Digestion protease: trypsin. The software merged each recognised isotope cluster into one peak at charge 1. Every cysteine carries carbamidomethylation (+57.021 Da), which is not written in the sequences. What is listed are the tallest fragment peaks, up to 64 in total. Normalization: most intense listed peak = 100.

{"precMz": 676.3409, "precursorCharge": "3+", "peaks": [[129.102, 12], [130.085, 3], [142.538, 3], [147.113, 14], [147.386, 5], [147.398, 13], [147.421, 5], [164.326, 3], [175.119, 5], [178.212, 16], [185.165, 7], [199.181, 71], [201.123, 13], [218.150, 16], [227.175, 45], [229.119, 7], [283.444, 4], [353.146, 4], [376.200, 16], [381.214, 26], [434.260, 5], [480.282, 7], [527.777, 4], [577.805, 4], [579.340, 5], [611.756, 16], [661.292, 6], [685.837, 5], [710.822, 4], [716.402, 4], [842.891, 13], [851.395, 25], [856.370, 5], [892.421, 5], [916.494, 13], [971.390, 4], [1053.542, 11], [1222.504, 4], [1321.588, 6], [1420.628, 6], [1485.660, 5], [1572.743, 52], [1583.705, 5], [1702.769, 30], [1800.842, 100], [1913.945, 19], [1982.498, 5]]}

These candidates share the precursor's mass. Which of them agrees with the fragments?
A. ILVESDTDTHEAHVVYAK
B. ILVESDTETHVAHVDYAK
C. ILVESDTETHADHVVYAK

The peptide is ILVESDTDTHEAHVVYAK (A). Compare the matched b and y ions: 15 for A, 9 for B and 12 for C.

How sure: high
Assignments: y1-H2O (129.10), y1-NH3 (130.09), y1 (147.11), a2 (199.18), y2-NH3 (201.12), y2 (218.15), b2 (227.18), int(VE) (229.12), y3 (381.21), y4 (480.28), y10++ (577.81), y5 (579.34), y12++ (685.84), y6 (716.40), y15-NH3++ (842.89), y15++ (851.40), y16-NH3++ (892.42), y8 (916.49), y9 (1053.54), y14 (1572.74), y16 (1800.84), y17 (1913.95)